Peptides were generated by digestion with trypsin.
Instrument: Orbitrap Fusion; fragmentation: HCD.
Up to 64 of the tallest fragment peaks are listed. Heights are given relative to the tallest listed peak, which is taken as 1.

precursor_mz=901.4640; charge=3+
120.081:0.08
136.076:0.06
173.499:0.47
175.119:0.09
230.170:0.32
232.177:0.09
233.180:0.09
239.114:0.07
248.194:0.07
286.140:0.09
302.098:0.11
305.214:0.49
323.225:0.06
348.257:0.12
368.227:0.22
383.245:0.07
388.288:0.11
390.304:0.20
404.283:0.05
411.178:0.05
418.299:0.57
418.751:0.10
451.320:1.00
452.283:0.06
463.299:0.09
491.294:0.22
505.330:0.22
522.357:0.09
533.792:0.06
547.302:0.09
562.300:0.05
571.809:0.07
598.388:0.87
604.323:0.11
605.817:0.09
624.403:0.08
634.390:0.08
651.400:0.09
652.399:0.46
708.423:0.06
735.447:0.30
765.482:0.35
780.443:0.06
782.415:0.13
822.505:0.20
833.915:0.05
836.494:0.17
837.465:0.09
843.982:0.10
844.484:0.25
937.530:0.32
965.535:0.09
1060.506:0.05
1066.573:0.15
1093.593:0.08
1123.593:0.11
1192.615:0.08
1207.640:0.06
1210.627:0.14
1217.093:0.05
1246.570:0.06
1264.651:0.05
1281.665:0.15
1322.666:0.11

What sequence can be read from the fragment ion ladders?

At charge 3+, a precursor m/z of 901.4640 gives a neutral mass of 2701.370 Da.

The y ladder begins at 19.018 (water plus a proton) and is read from the C-terminus:
y1 451.320: +432.302 = K(+304.21)
y2 598.388: +147.068 = F
y3 735.447: +137.059 = H
y4 836.494: +101.047 = T
y5 965.535: +129.041 = E
y? 1093.593: +128.058 = a gap that fits Q, or A + G (order open)
y? 1207.640: +114.047 = N
y? 1322.666: +115.026 = D
From the last y ion to the intact peptide (MH+): 1379.71 = a stretch of undetermined residues

Starting from a proton (1.007), the b series reads from the N-terminus:
b1 418.299: +417.292 = L/I with the terminal +304.21
b2 505.330: +87.031 = S
b3 652.399: +147.069 = F
b4 765.482: +113.083 = L/I
b5 822.505: +57.023 = G
b6 937.530: +115.025 = D
b7 1066.573: +129.043 = E
b8 1123.593: +57.020 = G
b9 1210.627: +87.034 = S
b10 1281.665: +71.038 = A

The complement of y 1322.666 lies 99.05 from b 1281.665: V

The steps fix [TMTpro]-LSFLGDEGSAVDN<gap 128.058>ETHFK[TMTpro], where a mass stands for residues that they leave open. Any L could be I.

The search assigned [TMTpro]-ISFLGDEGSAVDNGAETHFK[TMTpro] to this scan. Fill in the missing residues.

- GA: calculated 128.059, observed 128.058
The peptide's calculated mass is 2701.384 Da.

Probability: 0.99
Fragment matches: 451.32 y1; 598.39 y2; 418.30 b1; 305.21 cleaved tag; 652.40 b3; 765.48 b4; 937.53 b6; 735.45 y3; 505.33 b2; 368.23 y3++; 390.30 a1; 822.51 b5; 836.49 y4; 1281.67 b10; 1066.57 b7; 1210.63 b9; 302.10 int. GDE; 1123.59 b8; 1322.67 y9; 604.32 y8++; 418.75 y4++; 965.54 y5; 286.14 int. LGD; 547.30 y7++; 634.39 b3-H2O; 120.08 F immonium; 1192.62 b9-H2O; 624.40 a3; 1093.59 y7; 239.11 int. TH; 1207.64 y8